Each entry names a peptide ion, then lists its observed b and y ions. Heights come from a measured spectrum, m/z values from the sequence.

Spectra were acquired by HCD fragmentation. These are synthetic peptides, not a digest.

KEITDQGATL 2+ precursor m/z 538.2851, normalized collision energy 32
1) 132.10:0.540 = y1
2) 233.15:1.000 = y2
3) 258.14:0.100 = b2
4) 294.16:0.020 = b5++
5) 358.18:0.060 = b6++
6) 371.23:0.200 = b3
7) 386.70:0.150 = b7++
8) 472.28:0.090 = b4
9) 472.74:0.110 = b9++
10) 489.27:0.020 = y5
11) 587.30:0.210 = b5
12) 715.36:0.140 = b6
13) 772.38:0.460 = b7
14) 843.42:0.620 = b8
15) 944.47:0.280 = b9

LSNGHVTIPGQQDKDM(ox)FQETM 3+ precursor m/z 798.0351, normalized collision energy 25
1) 150.06:0.360 = y1
2) 251.11:0.650 = y2
3) 380.15:0.090 = y3
4) 508.21:0.030 = y4
5) 509.25:0.060 = b5
6) 552.79:0.030 = b11++
7) 608.32:0.150 = b6
8) 616.82:0.050 = b12++
9) 709.36:0.210 = b7
10) 785.83:0.170 = y13++
11) 795.90:0.090 = b15++
12) 822.45:1.000 = b8
13) 869.41:0.270 = b16++
14) 942.95:0.290 = b17++
15) 976.52:0.090 = b10
16) 1006.98:0.330 = b18++
17) 1071.50:0.590 = b19++
18) 1122.02:0.080 = b20++
19) 1160.46:0.050 = y9

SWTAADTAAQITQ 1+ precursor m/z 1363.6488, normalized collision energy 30
1) 147.08:0.245 = y1
2) 248.12:0.868 = y2
3) 274.12:0.434 = b2
4) 375.17:0.755 = b3
5) 446.20:0.547 = b4
6) 517.24:0.792 = b5
7) 632.27:0.528 = b6
8) 733.32:0.924 = b7
9) 804.35:1.000 = b8
10) 875.39:1.000 = b9
11) 1003.45:0.566 = b10

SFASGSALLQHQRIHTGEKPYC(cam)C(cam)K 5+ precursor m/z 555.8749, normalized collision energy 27
1) 147.11:0.095 = y1
2) 235.11:0.716 = b2
3) 306.14:0.203 = b3
4) 307.14:0.122 = y2
5) 364.15:0.122 = y5++
6) 428.20:0.027 = y6++
7) 516.92:0.027 = y12+++
8) 559.60:0.054 = y13+++
9) 571.75:0.041 = y9++
10) 605.29:0.122 = y14+++
11) 614.31:0.230 = b12++
12) 640.28:0.027 = y10++
13) 647.98:0.176 = y15+++
14) 683.69:0.027 = b19+++
15) 685.67:0.378 = y16+++
16) 692.36:0.027 = b13++
17) 723.37:0.311 = y17+++
18) 727.29:0.162 = y5
19) 747.05:0.338 = y18+++
20) 776.06:0.257 = y19+++
21) 795.06:1.000 = y20+++
22) 824.07:0.297 = y21+++
23) 838.90:0.027 = y13++
24) 847.75:0.041 = y22+++
25) 907.43:0.041 = y14++
26) 1028.00:0.041 = y16++
27) 1041.45:0.027 = y8
28) 1142.50:0.027 = y9

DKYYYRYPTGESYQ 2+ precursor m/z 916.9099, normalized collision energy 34
1) 147.08:1.000 = y1
2) 244.13:0.500 = b2
3) 310.14:0.390 = y2
4) 407.19:0.440 = b3
5) 570.26:0.150 = b4
6) 718.83:0.070 = b11++
7) 733.32:0.040 = b5
8) 762.34:0.110 = b12++
9) 781.34:0.190 = y7
10) 889.42:0.320 = b6
11) 944.40:0.050 = y8
12) 1052.48:0.140 = b7
13) 1100.50:0.190 = y9
14) 1263.56:0.300 = y10
15) 1307.61:0.050 = b10
16) 1426.63:0.220 = y11
17) 1436.65:0.100 = b11
18) 1589.69:0.110 = y12

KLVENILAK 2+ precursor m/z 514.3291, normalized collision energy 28
1) 147.11:0.361 = y1
2) 218.15:0.422 = y2
3) 242.19:0.145 = b2
4) 331.23:0.157 = y3
5) 341.25:0.072 = b3
6) 349.22:0.012 = b6++
7) 405.76:0.036 = b7++
8) 444.32:0.036 = y4
9) 450.28:0.024 = y8++
10) 558.36:0.096 = y5
11) 584.34:0.072 = b5
12) 687.40:0.277 = y6
13) 697.42:0.253 = b6
14) 786.47:1.000 = y7
15) 810.51:0.241 = b7
16) 881.55:0.217 = b8
17) 899.56:0.699 = y8

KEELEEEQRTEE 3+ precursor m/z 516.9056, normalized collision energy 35
1) 148.06:1.000 = y1
2) 258.14:0.250 = b2
3) 277.10:0.040 = y2
4) 315.16:0.020 = b5++
5) 331.66:0.020 = y5++
6) 378.15:0.040 = y3
7) 387.19:0.410 = b3
8) 500.27:0.570 = b4
9) 534.25:0.400 = y4
10) 586.28:0.120 = b9++
11) 629.31:0.400 = b5
12) 636.81:0.070 = b10++
13) 646.29:0.040 = y10++
14) 662.31:0.650 = y5
15) 701.33:0.190 = b11++
16) 758.36:0.230 = b6
17) 791.35:0.290 = y6
18) 887.40:0.040 = b7
19) 920.40:0.150 = y7
20) 1015.46:0.030 = b8

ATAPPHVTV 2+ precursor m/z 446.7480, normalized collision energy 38
1) 110.07:0.417 = immonium H
2) 118.09:0.097 = y1
3) 173.09:0.417 = b2
4) 219.13:0.194 = y2
5) 318.20:0.014 = y3
6) 325.19:0.097 = y6++
7) 455.26:0.250 = y4
8) 552.31:0.403 = y5
9) 649.37:1.000 = y6
10) 720.40:0.056 = y7

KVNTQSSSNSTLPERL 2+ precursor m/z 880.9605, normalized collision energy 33
1) 228.17:0.130 = b2
2) 288.20:0.180 = y2
3) 342.21:0.120 = b3
4) 417.25:0.030 = y3
5) 443.26:0.050 = b4
6) 514.30:1.000 = y4
7) 571.32:0.060 = b5
8) 627.38:0.150 = y5
9) 658.35:0.040 = b6
10) 710.36:0.010 = y13++
11) 728.43:0.110 = y6
12) 745.38:0.020 = b7
13) 815.46:0.160 = y7
14) 832.42:0.020 = b8
15) 929.51:0.100 = y8
16) 946.46:0.020 = b9
17) 1016.54:0.180 = y9
18) 1033.49:0.010 = b10
19) 1103.57:0.250 = y10
20) 1134.54:0.020 = b11
21) 1190.60:0.530 = y11
22) 1247.62:0.060 = b12
23) 1318.66:0.200 = y12
24) 1419.71:0.120 = y13
25) 1533.75:0.090 = y14

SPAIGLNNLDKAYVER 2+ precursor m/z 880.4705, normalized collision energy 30
1) 175.12:0.040 = y1
2) 185.09:0.030 = b2
3) 256.13:0.150 = b3
4) 304.16:0.020 = y2
5) 369.21:0.030 = b4
6) 403.23:0.020 = y3
7) 426.23:0.030 = b5
8) 539.32:0.020 = b6
9) 566.29:0.020 = y4
10) 637.33:0.040 = y5
11) 653.36:0.010 = b7
12) 667.86:0.010 = y11++
13) 696.37:0.060 = y12++
14) 752.91:0.060 = y13++
15) 765.43:0.070 = y6
16) 788.43:0.030 = y14++
17) 836.95:0.030 = y15++
18) 880.45:1.000 = y7
19) 993.54:0.020 = y8
20) 995.52:0.010 = b10
21) 1107.58:0.030 = y9
22) 1221.62:0.070 = y10
23) 1334.71:0.020 = y11
24) 1391.73:0.110 = y12
25) 1575.85:0.010 = y14

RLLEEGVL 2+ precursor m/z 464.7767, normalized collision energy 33
1) 132.10:0.380 = y1
2) 231.17:0.020 = y2
3) 270.19:0.020 = b2
4) 321.18:0.020 = b5++
5) 383.28:0.050 = b3
6) 512.32:0.140 = b4
7) 641.36:0.100 = b5
8) 698.38:1.000 = b6
9) 797.45:0.360 = b7

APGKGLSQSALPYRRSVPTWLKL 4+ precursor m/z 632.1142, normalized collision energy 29
1) 132.10:0.391 = y1
2) 169.10:0.234 = b2
3) 187.14:0.031 = y3++
4) 226.12:0.031 = b3
5) 260.20:0.359 = y2
6) 354.21:0.109 = b4
7) 373.28:0.031 = y3
8) 524.32:0.031 = b6
9) 590.33:0.172 = b17+++
10) 656.37:0.094 = b19+++
11) 668.05:0.062 = y17+++
12) 705.74:0.047 = y18+++
13) 718.39:0.500 = b20+++
14) 724.75:0.297 = y19+++
15) 756.09:1.000 = b21+++
16) 758.44:0.047 = y12++
17) 767.45:0.094 = y20+++
18) 786.45:0.375 = y21+++
19) 798.79:0.281 = b22+++
20) 818.80:0.062 = y22+++
21) 894.02:0.062 = y15++
22) 1001.57:0.094 = y17++
23) 1077.08:0.078 = b20++
24) 1086.62:0.078 = y19++

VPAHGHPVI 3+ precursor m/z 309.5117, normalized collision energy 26
1) 132.10:0.630 = y1
2) 197.13:0.870 = b2
3) 231.17:0.120 = y2
4) 300.16:0.340 = b6++
5) 328.22:0.610 = y3
6) 330.18:0.310 = y6++
7) 348.68:1.000 = b7++
8) 365.70:0.120 = y7++
9) 405.22:0.120 = b4
10) 414.23:0.540 = y8++
11) 522.30:0.220 = y5
12) 599.30:0.720 = b6
13) 659.36:0.330 = y6
14) 730.40:0.270 = y7

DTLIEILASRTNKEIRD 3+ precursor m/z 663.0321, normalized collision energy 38
1) 134.04:0.110 = y1
2) 217.08:0.520 = b2
3) 290.15:0.050 = y2
4) 330.17:0.370 = b3
5) 403.23:0.290 = y3
6) 443.25:0.040 = b4
7) 516.28:0.040 = y8++
8) 532.27:0.030 = y4
9) 559.80:0.050 = y9++
10) 572.29:0.050 = b5
11) 595.32:0.200 = y10++
12) 651.86:0.420 = y11++
13) 685.38:0.030 = b6
14) 708.40:0.450 = y12++
15) 772.92:1.000 = y13++
16) 774.41:0.030 = y6
17) 829.47:0.570 = y14++
18) 875.46:0.060 = y7
19) 886.01:0.250 = y15++